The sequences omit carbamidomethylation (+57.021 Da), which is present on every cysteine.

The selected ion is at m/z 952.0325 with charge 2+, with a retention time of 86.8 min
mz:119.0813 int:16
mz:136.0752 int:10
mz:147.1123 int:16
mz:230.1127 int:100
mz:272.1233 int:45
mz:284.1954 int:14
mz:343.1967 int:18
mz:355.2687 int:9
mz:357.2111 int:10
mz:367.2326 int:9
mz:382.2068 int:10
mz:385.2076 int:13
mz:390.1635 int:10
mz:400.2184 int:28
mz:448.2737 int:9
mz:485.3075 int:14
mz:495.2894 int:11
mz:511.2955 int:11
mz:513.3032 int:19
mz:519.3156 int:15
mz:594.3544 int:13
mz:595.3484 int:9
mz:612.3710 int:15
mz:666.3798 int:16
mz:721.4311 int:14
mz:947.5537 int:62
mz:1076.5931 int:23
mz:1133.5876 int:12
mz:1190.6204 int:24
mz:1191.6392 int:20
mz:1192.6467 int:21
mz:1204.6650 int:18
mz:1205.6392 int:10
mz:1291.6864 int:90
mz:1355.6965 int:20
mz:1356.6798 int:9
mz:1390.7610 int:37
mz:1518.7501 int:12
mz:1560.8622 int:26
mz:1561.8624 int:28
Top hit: TQIGLVSQEPALFATSIK 99%
Modifications: none
Formula: C86H143N21O27
Backbone bonds with an ion: 12 of 17
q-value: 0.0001
Observed mass: 1902.050 Da
Order not fixed by the main ion series: T1-Q2, P10-L12, T15-I17
Peak labels: 230.1127 -> b2; 1291.6864 -> y12; 947.5537 -> y9; 1390.7610 -> y13; 400.2184 -> b4; 1561.8624 -> y15 iso1; 1560.8622 -> y15; 1076.5931 -> y10; 513.3032 -> b5; 343.1967 -> b3; 1204.6650 -> y11; 666.3798 -> y6; 147.1123 -> y1; 519.3156 -> y5; 612.3710 -> b6; 284.1954 -> internal-IGL; 485.3075 -> a5; 594.3544 -> b6-H2O; 495.2894 -> b5-H2O; 382.2068 -> b4-H2O; 357.2111 -> internal-GLVS; 448.2737 -> y4; 595.3484 -> b6-NH3

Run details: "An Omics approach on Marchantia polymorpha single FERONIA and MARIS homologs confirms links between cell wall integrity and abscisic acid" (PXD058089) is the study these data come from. The sample analysed here came from Marchantia polymorpha. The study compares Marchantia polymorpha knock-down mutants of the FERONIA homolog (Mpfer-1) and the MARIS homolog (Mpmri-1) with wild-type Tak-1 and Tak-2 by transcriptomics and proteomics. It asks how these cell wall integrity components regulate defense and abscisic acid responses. Sample details: run type: fraction series; material: thallus with rhizoids; pooled conditions: Tak-1, Tak-2, Mpfer-1, Mpmri-1; extract: strong cation exchange fractionation; fraction: SCX fraction 6. Cleaved with trypsin. Setup: Q Exactive Plus, HCD.